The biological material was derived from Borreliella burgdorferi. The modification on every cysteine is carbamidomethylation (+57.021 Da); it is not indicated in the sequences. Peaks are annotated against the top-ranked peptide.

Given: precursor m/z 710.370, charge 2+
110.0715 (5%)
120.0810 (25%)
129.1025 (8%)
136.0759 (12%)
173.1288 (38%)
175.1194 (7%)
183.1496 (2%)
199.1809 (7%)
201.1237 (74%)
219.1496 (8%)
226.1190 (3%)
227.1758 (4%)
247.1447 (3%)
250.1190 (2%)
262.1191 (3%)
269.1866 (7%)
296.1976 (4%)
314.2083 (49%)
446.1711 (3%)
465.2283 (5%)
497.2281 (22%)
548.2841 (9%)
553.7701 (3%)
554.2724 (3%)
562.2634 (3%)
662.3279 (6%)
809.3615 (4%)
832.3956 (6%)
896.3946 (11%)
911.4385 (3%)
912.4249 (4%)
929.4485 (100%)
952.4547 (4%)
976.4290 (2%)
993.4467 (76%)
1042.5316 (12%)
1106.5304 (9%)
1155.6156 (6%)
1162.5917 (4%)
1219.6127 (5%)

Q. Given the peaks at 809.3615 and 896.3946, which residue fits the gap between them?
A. The match is serine (S): gap 87.0331, residue mass 87.0320.

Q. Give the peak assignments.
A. 929.4485 (y8-CH4SO); 993.4467 (y8); 201.1237 (b2); 314.2083 (b3); 173.1288 (a2); 120.0810 (immonium F); 497.2281 (y8^2+); 1042.5316 (y9-CH4SO); 896.3946 (y7); 548.2841 (y4); 1106.5304 (y9); 199.1809 (internal IL-CO); 175.1194 (y1); 832.3956 (y7-CH4SO); 1155.6156 (y10-CH4SO); 662.3279 (y5); 1219.6127 (y10); 465.2283 (y8-CH4SO^2+); 227.1758 (internal IL); 296.1976 (b3-H2O); 809.3615 (y6); 554.2724 (y9^2+ isotope); 446.1711 (internal PSM(ox)N); 553.7701 (y9^2+); 976.4290 (y8-NH3)

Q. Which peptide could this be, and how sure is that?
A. SILLPSM(ox)NPFER 99%

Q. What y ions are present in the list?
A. y1, y4, y5, y6, y7, y8, y9 and y10.

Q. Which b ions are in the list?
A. b2 and b3.

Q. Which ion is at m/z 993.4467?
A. m/z 993.4467 is due to y8, that is, the last 8 residues (PSMNPFER), charge 1+.